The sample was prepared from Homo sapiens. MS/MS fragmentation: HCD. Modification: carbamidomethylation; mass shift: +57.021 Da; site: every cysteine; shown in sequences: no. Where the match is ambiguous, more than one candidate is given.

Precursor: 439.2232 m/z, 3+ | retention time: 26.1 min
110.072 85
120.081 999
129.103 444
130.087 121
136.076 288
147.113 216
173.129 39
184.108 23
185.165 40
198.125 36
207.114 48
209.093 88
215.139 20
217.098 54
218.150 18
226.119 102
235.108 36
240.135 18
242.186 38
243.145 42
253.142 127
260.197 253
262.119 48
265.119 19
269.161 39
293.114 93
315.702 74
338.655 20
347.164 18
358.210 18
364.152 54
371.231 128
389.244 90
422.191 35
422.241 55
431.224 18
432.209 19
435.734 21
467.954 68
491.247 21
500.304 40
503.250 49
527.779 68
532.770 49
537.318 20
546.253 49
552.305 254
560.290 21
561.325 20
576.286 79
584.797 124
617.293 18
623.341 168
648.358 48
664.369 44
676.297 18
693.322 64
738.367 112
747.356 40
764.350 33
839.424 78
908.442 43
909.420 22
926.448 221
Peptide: FNKSTDAYELK
How sure: 99%
Alternative assignments: none in contention
Elemental formula: C59H90N14O20; Share of listed intensity explained: 75%; Bond coverage: 10 of 10; Residues the ladder does not order: none
Fragment assignments: imm(F) = 120.081; y1-H2O = 129.103; y1-NH3 = 130.087; imm(Y) = 136.076; y1 = 147.113; internal AY-CO = 207.114; internal AY = 235.108; y2-H2O = 242.186; internal NK = 243.145; y2 = 260.197; b2 = 262.119; internal YE-CO = 265.119; internal YE = 293.114; b6-NH3 2+ = 338.655; b6 2+ = 347.164; internal AYE = 364.152; y3-H2O = 371.231; y3 = 389.244; internal NKST = 431.224; internal KSTD = 432.209; y9 2+ = 527.779; y4 = 552.305; y10-NH3 2+ = 576.286; y10 2+ = 584.797; y5 = 623.341; b6-NH3 = 676.297; b6 = 693.322; y6 = 738.367; y7 = 839.424; y8-H2O = 908.442; b8-H2O = 909.420; y8 = 926.448